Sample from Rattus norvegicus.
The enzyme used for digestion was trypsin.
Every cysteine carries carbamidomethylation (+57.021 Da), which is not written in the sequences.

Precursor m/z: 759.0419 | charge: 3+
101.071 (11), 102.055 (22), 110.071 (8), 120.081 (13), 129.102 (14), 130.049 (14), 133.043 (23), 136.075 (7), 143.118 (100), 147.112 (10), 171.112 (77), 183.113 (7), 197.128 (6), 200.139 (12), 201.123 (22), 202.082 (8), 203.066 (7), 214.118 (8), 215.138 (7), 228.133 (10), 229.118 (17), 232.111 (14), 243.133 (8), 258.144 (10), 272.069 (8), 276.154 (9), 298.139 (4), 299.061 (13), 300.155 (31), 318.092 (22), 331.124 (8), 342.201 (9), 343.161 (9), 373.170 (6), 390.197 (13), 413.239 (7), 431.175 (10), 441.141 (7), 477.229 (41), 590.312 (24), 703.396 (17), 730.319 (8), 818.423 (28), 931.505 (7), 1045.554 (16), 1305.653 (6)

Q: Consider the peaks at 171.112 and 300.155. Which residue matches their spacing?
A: The residue matching the gap of 129.043 is glutamate (E), residue mass 129.043.

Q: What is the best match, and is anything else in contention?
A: GLELSDDLQCVNIDLLSNEK, probability 0.99

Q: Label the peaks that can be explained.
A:
101.071: imm. Q
102.055: imm. E
129.102: y1-H2O
133.043: imm. C(cam)
143.118: a2
147.112: y1
171.112: b2
183.113: int(LS-H2O)
200.139: int(NI-CO)
201.123: int(LS)
202.082: int(SN)
203.066: int(SD)
214.118: int(VN)
215.138: int(LE-CO)
228.133: int(NI)
229.118: int(DL)
243.133: int(LE)
258.144: y2-H2O
276.154: y2
300.155: b3
318.092: int(SDD)
331.124: int(SNE)
342.201: int(IDL)
343.161: int(NID)
373.170: y3-NH3
390.197: y3
413.239: b4
431.175: int(LSDD)
477.229: y4
590.312: y5
703.396: y6
730.319: b7
818.423: y7
931.505: y8
1045.554: y9

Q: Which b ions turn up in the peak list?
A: b2, b3, b4 and b7.

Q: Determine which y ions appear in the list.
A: y1, y2, y3, y4, y5, y6, y7, y8 and y9.

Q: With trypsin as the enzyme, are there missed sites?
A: No missed sites.

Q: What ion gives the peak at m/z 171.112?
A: The signal at m/z 171.112 corresponds to b2, namely the first 2 residues (GL), charge 1+.